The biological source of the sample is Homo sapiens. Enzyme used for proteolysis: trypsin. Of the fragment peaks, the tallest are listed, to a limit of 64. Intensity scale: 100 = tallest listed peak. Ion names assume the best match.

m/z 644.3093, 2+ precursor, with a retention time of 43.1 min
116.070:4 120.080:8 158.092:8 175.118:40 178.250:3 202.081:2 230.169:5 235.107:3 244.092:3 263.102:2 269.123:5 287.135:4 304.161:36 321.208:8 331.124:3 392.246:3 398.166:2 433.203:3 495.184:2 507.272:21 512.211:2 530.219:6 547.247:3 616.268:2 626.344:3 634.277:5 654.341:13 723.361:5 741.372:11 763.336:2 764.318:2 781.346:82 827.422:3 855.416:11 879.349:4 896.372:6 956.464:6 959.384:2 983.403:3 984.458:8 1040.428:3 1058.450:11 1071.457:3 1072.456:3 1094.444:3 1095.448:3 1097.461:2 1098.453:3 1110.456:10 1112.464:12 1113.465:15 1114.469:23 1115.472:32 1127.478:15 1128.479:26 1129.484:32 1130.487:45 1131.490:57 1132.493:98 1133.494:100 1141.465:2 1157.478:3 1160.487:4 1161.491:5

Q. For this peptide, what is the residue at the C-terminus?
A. The residue is arginine (R).

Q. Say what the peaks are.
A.
Imm-F: 120.080
y1-NH3: 158.092
y1: 175.118
y2-NH3: 287.135
y2: 304.161
int SNE: 331.124
b1: 392.246
y3: 433.203
b2: 507.272
y4-NH3: 530.219
y4: 547.247
y5-H2O: 616.268
a3: 626.344
y5: 634.277
b3: 654.341
b4-H2O: 723.361
b4: 741.372
y6-H2O: 763.336
y6-NH3: 764.318
y6: 781.346
a5: 827.422
b5: 855.416
y7-NH3: 879.349
y7: 896.372
a6: 956.464
b6: 984.458

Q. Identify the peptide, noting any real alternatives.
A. (+304.21)-SDFSNEER (prob. 99%)